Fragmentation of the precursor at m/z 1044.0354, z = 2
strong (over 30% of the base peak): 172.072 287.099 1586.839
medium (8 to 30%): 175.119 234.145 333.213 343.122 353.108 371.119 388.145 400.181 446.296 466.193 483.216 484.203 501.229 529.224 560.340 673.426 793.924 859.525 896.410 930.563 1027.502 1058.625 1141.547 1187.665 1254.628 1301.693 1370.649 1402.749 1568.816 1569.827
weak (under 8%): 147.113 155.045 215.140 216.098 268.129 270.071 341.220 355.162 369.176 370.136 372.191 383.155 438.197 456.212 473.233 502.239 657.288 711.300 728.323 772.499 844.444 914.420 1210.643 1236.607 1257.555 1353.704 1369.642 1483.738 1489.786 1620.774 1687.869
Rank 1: NGDLTPSTNEQASVLNLVSK (confidence 0.99)
Formula: C87H147N25O34; Calculated monoisotopic mass: 2086.0542 Da; Precursor mass error: +1.0 ppm; Matched intensity: 75%; Bond coverage: 18 of 19; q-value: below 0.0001; Precursor neutral mass: 2086.056 Da; Order taken from the database: N1-G2
Fragment matches:
147.113,y1
155.045,b2-NH3
172.072,b2
215.140,internal LT
216.098,internal TN
234.145,y2
270.071,b3-NH3
287.099,b3
333.213,y3
341.220,internal LNL
372.191,a4
383.155,b4-NH3
400.181,b4
446.296,y4
473.233,a5
483.216,b5-H2O
484.203,b5-NH3
501.229,b5
529.224,internal PSTNE
560.340,y5
657.288,internal PSTNEQ
673.426,y6
772.499,y7
793.924,y15^2+
844.444,y16^2+
859.525,y8
930.563,y9
1058.625,y10
1187.665,y11
1301.693,y12
1402.749,y13
1489.786,y14
1568.816,y15-H2O
1569.827,y15-NH3
1586.839,y15
1687.869,y16

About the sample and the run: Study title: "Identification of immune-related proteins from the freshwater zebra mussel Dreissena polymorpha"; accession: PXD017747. Sample source (organism): Dreissena polymorpha. Proteolytic enzyme: trypsin. Source instrument: Q Exactive HF.